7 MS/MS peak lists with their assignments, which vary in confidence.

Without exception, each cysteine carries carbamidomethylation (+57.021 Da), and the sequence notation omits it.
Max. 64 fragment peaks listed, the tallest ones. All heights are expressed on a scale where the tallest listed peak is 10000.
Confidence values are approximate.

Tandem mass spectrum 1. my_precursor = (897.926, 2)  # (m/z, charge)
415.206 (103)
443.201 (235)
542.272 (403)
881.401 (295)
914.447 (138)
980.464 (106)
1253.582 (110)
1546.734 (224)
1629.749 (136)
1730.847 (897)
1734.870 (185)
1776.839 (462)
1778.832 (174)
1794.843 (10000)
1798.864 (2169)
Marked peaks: 881.401 y8 | 980.464 y9 | 1253.582 y11 | 1546.734 y14 | 443.201 b4 | 542.272 b5 | 914.447 b8 | 1629.749 y15-H2O | 415.206 a4 | 1794.843 precursor
Proposed sequence: FTGHVSWVGNTSM(+15.99)EVK
Posterior probability: 0.90
Bond coverage: 5 of 15
Species: Mus musculus
Stretches of unproven order: F1-T2, G3-H4, S6-W7, G9-K16

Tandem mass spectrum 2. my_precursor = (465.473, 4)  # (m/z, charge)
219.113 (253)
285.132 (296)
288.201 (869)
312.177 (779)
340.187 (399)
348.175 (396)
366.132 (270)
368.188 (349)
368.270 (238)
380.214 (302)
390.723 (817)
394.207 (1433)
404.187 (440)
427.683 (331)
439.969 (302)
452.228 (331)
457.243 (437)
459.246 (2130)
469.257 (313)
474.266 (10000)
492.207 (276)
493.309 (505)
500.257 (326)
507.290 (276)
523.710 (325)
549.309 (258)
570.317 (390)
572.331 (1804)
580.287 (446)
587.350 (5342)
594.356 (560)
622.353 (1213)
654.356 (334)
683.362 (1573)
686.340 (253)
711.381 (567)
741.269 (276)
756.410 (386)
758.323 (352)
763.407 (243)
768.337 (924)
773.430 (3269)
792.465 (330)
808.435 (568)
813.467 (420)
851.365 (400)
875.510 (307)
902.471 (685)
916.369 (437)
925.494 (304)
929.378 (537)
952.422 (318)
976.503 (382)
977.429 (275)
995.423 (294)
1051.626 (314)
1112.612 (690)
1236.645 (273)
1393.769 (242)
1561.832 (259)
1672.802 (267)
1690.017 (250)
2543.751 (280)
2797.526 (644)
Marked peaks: 312.177 y2 | 459.246 y3 | 572.331 y4 | 813.467 y6 | 523.710 b8++ | 683.362 y5-NH3 | 925.494 y7-NH3
Proposed sequence: M(+15.99)MLDHCLELQLFHR
Posterior probability: 0.50
Next best: MM(+15.99)LDHCLELQLFHR - 0.35
The site of the modification is ambiguous.
Species: Mus musculus

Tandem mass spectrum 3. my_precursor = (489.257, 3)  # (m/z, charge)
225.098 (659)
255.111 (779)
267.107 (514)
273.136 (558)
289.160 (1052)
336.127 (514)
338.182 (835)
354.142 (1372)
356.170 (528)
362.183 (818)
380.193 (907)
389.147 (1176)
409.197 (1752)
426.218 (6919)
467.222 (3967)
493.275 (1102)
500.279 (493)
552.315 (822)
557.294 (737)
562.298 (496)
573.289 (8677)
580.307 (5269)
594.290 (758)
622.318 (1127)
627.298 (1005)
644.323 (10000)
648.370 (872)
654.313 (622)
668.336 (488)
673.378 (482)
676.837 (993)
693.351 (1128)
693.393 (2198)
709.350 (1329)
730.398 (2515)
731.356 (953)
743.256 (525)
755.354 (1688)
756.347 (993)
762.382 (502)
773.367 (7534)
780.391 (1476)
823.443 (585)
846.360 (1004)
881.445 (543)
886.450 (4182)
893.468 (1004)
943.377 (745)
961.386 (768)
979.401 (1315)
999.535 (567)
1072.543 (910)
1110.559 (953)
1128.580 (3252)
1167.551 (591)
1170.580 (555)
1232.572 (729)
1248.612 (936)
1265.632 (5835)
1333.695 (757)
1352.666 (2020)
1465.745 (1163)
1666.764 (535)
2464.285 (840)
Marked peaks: 289.160 y2 | 426.218 y3 | 573.289 y4 | 644.323 y5 | 773.367 y6 | 886.450 y7 | 999.535 y8 | 1128.580 y9 | 1265.632 y10 | 1352.666 y11 | 676.837 y11++ | 338.182 b3 | 467.222 b4 | 580.307 b5 | 693.393 b6 | 893.468 b8 | 409.197 y3-NH3 | 627.298 y5-NH3 | 755.354 y6-H2O | 756.347 y6-NH3 | 1110.559 y9-H2O | 1248.612 y10-NH3 | 562.298 b5-H2O | 552.315 a5 | 1465.745 precursor | 225.098 internal SH | 267.107 internal HE | 336.127 internal SHE-H2O | 354.142 internal SHE | 356.170 internal AFH | 362.183 internal HEL-H2O | 380.193 internal HEL | 493.275 internal HELL
Proposed sequence: LSHELLEAFHNR
Posterior probability: 0.99
Bond coverage: 10 of 11
Species: Mus musculus
Stretches of unproven order: N11-R12

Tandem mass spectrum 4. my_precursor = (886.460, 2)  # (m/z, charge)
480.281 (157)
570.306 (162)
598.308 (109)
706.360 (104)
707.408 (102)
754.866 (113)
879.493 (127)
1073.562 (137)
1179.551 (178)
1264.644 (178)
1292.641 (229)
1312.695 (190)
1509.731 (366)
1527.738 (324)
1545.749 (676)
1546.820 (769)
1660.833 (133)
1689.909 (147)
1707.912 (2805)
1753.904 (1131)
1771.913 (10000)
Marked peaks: 480.281 y4 | 707.408 y6 | 879.493 y8 | 1545.749 y14 | 1179.551 b11 | 1292.641 b12 | 1527.738 y14-H2O | 754.866 b14-H2O++ | 1264.644 a12 | 1771.913 precursor
Proposed sequence: LLSM(+15.99)HTGHTANIFSVK
Posterior probability: 0.90
Bond coverage: 5 of 15
Species: Mus musculus
Stretches of unproven order: S3-H8, T9-A10, F13-K16

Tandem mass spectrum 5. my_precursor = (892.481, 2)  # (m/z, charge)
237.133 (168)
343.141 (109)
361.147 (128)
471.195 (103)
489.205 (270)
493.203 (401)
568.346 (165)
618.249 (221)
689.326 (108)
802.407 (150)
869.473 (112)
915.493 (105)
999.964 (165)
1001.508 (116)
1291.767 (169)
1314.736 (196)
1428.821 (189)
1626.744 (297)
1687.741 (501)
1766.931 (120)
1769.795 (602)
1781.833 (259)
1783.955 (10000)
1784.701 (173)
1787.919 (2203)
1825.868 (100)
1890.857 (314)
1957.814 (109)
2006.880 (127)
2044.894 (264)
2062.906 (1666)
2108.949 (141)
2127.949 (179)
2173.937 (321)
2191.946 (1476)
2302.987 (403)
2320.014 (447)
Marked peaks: -
Proposed sequence: no confident match

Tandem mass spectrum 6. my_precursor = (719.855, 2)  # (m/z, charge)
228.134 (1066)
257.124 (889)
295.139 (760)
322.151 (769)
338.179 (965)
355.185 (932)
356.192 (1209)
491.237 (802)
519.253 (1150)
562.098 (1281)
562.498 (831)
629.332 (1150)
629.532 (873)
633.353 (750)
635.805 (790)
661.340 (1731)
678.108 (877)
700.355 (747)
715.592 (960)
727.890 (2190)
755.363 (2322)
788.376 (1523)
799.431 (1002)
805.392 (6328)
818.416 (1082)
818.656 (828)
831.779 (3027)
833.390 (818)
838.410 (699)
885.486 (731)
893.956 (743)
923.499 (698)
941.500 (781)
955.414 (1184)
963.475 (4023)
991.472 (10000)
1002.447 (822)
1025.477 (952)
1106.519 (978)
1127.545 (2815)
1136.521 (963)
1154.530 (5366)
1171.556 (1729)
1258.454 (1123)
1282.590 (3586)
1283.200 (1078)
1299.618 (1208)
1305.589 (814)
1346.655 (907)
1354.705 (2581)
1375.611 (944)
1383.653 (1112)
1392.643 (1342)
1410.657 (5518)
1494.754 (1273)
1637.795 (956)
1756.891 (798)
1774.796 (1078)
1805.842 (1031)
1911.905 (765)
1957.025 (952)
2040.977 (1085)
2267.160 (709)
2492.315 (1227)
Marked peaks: -
Proposed sequence: no confident match

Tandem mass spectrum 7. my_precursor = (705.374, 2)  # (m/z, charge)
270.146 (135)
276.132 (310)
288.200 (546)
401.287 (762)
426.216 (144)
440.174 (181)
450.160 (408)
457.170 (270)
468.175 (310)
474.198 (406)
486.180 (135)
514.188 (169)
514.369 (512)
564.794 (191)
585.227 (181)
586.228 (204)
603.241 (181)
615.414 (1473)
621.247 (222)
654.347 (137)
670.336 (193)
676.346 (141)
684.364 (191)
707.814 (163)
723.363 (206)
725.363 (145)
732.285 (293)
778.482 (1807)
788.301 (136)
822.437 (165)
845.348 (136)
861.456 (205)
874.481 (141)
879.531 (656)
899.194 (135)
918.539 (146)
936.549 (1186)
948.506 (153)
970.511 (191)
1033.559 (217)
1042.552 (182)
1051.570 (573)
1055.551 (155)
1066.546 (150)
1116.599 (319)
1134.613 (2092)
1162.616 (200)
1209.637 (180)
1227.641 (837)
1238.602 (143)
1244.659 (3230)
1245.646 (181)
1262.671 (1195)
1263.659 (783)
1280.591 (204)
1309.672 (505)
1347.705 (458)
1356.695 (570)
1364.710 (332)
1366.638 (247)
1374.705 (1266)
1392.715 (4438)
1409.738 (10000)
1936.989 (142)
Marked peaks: -
Proposed sequence: no peptide assigned

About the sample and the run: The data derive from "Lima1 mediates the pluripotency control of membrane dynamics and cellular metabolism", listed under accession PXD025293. The sample is from Mus musculus. Cleavage enzyme: trypsin. Instrument of acquisition: timsTOF Pro. The peak lists were processed by MaxQuant, which moves fragments of known charge to their 1+ m/z.